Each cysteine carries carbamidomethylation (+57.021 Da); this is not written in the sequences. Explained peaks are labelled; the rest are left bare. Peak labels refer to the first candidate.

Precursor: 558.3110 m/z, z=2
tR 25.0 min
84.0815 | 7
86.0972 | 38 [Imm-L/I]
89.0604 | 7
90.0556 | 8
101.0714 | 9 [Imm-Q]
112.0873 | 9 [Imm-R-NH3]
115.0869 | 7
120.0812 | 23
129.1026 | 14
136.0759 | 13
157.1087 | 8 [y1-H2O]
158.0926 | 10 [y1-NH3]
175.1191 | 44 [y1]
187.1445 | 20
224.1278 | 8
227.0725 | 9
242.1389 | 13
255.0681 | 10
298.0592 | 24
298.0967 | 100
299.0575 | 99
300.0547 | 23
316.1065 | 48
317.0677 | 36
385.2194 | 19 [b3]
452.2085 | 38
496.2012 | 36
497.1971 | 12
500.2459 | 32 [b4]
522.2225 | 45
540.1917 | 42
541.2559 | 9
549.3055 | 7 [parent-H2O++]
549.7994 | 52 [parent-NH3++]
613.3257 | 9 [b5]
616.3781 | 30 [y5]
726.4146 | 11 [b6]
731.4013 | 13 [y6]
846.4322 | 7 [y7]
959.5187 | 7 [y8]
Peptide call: RLDDILSQR
Posterior probability: 0.99
PTMs: none
Molecular formula: C46H82N16O16
Calculated monoisotopic mass: 1114.6095 Da
Intensity explained: 32%
Bonds covered: 7 of 8
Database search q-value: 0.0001
Protein match: DUF4476 domain-containing protein (MXAN_5530, Q1D100)
Species: Myxococcus xanthus
Observed mass: 1114.607 Da

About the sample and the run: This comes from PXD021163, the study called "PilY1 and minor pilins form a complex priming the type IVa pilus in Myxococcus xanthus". Source species: Myxococcus xanthus DK 1622. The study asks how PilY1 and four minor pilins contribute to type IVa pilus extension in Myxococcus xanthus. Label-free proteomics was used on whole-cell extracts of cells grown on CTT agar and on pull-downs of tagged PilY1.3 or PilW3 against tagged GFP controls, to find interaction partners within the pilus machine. The proteins had been digested by trypsin. MS used: Q Exactive.